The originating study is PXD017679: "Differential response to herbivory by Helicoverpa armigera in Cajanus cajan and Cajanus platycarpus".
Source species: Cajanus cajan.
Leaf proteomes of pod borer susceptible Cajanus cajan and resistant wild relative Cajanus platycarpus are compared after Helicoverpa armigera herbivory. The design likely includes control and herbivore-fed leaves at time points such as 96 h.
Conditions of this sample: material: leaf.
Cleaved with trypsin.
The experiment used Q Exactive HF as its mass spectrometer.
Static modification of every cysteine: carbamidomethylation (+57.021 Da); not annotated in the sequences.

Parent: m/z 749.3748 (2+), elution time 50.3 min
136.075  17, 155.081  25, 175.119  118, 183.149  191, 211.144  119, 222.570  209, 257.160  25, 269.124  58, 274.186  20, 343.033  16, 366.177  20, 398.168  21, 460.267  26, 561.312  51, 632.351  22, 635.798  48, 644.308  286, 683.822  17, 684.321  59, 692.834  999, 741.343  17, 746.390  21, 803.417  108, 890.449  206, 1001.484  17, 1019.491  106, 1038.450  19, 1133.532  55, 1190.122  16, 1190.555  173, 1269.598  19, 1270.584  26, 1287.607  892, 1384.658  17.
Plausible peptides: {"IPPGNESGNATWVR": "99%"}
Modified residues: none | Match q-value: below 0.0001
Interpreted peaks:
136.075  17 <none>, 155.081  25 <PG internal>, 175.119  118 <y(1)+>, 183.149  191 <a(2)+>, 211.144  119 <b(2)+>, 222.570  209 <none>, 257.160  25 <y(2)-NH3+>, 269.124  58 <PGN internal>, 274.186  20 <y(2)+>, 343.033  16 <none>, 366.177  20 <PPGN internal>, 398.168  21 <PGNE internal>, 460.267  26 <y(3)+>, 561.312  51 <y(4)+>, 632.351  22 <y(5)+>, 635.798  48 <y(12)-NH3++>, 644.308  286 <y(12)++>, 683.822  17 <y(13)-H2O++>, 684.321  59 <y(13)-NH3++>, 692.834  999 <y(13)++>, 741.343  17 <none>, 746.390  21 <y(6)+>, 803.417  108 <y(7)+>, 890.449  206 <y(8)+>, 1001.484  17 <y(9)-H2O+>, 1019.491  106 <y(9)+>, 1038.450  19 <none>, 1133.532  55 <y(10)+>, 1190.122  16 <none>, 1190.555  173 <y(11)+>, 1269.598  19 <y(12)-H2O+>, 1270.584  26 <y(12)-NH3+>, 1287.607  892 <y(12)+>, 1384.658  17 <y(13)+>.